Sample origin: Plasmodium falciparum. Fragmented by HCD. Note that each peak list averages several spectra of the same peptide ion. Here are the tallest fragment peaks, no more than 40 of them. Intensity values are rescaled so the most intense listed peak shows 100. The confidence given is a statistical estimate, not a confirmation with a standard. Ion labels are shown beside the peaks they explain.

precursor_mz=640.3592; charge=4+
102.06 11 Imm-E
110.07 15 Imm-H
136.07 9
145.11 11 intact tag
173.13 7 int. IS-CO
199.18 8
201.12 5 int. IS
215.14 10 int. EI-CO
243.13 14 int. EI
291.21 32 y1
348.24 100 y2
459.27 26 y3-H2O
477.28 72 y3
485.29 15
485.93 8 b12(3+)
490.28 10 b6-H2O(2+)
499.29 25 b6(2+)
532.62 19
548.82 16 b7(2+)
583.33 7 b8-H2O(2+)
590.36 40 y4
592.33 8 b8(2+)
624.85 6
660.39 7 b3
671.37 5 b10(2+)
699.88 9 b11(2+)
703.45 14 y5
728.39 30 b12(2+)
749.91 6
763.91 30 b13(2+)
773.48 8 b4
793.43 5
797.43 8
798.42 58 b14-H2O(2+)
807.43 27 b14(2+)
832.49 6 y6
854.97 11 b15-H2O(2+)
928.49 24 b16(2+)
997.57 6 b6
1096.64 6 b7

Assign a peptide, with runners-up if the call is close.
1) [iTRAQ4plex]-K[iTRAQ4plex]NEISHVSTGGGASLELLEGK[iTRAQ4plex] 0.99

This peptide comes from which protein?
Phosphoglycerate kinase (PGK, P27362), residues 385 to 405.

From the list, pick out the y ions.
y1, y2, y3, y4, y5 and y6.